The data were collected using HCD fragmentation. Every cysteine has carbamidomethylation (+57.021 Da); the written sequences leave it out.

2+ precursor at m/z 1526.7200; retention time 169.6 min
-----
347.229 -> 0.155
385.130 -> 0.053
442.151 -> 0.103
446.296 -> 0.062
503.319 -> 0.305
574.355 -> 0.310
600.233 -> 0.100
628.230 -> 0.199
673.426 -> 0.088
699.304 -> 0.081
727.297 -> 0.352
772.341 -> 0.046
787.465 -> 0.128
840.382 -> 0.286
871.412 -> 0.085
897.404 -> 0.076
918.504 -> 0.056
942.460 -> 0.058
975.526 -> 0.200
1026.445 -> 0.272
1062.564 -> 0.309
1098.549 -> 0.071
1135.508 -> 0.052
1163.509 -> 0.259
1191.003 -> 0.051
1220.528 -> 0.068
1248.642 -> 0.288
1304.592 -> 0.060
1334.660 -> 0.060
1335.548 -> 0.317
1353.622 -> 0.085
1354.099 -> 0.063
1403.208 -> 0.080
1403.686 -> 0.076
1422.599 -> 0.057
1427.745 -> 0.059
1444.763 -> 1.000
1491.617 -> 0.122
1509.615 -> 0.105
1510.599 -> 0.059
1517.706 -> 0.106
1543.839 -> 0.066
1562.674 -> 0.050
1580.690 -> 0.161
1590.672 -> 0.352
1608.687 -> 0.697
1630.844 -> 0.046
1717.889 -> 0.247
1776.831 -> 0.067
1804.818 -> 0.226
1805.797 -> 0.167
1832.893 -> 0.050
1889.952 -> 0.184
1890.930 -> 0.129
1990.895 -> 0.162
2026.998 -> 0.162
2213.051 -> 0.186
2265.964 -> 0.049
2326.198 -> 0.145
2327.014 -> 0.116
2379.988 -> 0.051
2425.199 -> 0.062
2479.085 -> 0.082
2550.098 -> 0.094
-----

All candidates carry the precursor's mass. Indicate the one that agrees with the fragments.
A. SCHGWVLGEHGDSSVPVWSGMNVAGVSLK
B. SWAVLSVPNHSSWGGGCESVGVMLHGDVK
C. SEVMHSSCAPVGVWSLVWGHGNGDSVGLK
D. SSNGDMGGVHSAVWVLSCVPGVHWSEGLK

A, namely SCHGWVLGEHGDSSVPVWSGMNVAGVSLK.

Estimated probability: 0.99
Matched peaks:
347.229	y3
446.296	y4
503.319	y5
574.355	y6
673.426	y7
787.465	y8
918.504	y9
975.526	y10
1062.564	y11
1248.642	y12
1444.763	y14
1543.839	y15
1630.844	y16
1717.889	y17
1832.893	y18
1889.952	y19
2026.998	y20
2213.051	y22
2425.199	y24
1334.660	y26^2
1403.208	y27^2
385.130	b3
442.151	b4
628.230	b5
727.297	b6
840.382	b7
897.404	b8
1026.445	b9
1163.509	b10
1220.528	b11
1335.548	b12
1422.599	b13
1509.615	b14
1608.687	b15
1804.818	b17
1990.895	b18
2265.964	b21
2379.988	b22
2479.085	b23
2550.098	b24
1353.622	b26^2
1427.745	y14-NH3
1491.617	b14-H2O
1590.672	b15-H2O
600.233	a5
699.304	a6
1135.508	a10
1580.690	a15
1517.706	p-H2O^2